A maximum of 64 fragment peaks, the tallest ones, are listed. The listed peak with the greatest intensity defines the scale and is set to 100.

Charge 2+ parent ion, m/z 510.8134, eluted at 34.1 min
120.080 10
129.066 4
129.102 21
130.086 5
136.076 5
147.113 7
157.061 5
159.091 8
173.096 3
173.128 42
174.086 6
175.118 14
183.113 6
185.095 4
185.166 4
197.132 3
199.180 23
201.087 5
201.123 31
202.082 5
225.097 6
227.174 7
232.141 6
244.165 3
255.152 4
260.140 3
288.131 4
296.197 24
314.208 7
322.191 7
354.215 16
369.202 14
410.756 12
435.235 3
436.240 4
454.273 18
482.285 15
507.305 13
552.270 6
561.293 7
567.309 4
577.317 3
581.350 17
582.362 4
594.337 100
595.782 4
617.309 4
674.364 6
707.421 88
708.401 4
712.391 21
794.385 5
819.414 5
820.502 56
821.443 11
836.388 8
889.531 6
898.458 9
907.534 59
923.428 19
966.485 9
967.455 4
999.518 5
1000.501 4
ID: LSLLSK[+57.0215]FR
Assignment confidence: 0.90
Precursor error: -0.5 ppm
Intensity explained: 64%
Bonds covered: 7 of 7
Neutral mass: 1019.612 Da
Fragment annotation: 120.08 = immonium F | 173.13 = a2 | 175.12 = y1 | 183.11 = b2-18 | 199.18 = int LL-28 | 201.12 = b2 | 227.17 = int LL | 296.20 = b3-18 | 314.21 = b3 | 322.19 = y2 | 354.22 = y5^2 | 410.76 = y6^2 | 454.27 = y7^2 | 507.31 = y3 | 594.34 = y4 | 707.42 = y5 | 820.50 = y6 | 889.53 = y7-18 | 907.53 = y7

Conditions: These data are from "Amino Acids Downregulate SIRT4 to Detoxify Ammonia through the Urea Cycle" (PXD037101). Source species: Mus musculus. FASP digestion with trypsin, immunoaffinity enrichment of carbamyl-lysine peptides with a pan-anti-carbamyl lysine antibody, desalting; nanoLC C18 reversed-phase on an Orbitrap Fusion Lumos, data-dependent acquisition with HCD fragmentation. The sample: material: liver; extract: carbamyl-lysine peptide immunoenrichment. Peptides were produced with trypsin as the protease. Instrument: Orbitrap Fusion Lumos (fragmentation by HCD).